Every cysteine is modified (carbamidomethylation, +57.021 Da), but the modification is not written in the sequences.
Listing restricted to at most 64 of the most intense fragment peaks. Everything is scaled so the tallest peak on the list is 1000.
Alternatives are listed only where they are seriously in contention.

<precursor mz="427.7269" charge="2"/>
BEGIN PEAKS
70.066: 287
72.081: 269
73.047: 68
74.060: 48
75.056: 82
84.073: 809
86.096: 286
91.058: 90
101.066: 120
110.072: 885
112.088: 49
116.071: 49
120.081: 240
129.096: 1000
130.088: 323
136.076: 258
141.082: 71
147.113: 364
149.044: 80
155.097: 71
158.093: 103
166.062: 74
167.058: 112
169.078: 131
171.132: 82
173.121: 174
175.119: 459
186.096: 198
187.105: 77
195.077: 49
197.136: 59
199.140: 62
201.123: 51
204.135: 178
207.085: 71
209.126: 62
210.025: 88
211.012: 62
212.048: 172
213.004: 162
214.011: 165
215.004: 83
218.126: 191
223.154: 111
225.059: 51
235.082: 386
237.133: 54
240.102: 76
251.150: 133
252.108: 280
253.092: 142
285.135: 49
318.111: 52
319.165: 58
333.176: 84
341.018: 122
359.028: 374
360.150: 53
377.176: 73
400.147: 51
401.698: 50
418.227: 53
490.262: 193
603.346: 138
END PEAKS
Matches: {"NHIISDR": "firm, 98%"}
PTMs: none
Chemical formula: C35H59N13O12
Error: -1.6 ppm
Matched intensity: 27%
Backbone bonds with an ion: 4 of 6
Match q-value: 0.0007
Protein match: Cullin-4A (Cul4a, Q3TCH7)
Position in protein: 180-186
Species: Mus musculus
Measured neutral mass: 853.439 Da
Labelled peaks:
175.119,y1
377.176,y3
490.262,y4
603.346,y5
252.108,b2
158.093,y1-NH3
360.150,y3-NH3
235.082,b2-NH3
86.096,Imm-L/I
110.072,Imm-H
112.088,Imm-R-NH3

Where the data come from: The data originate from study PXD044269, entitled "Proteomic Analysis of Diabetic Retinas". The material is from Mus musculus. Recorded for this sample: strain: C57BL/6J; material: retina; extract: global proteome (no glycan enrichment). Peptides were generated by digestion with trypsin. These spectra were measured on LTQ Orbitrap Velos.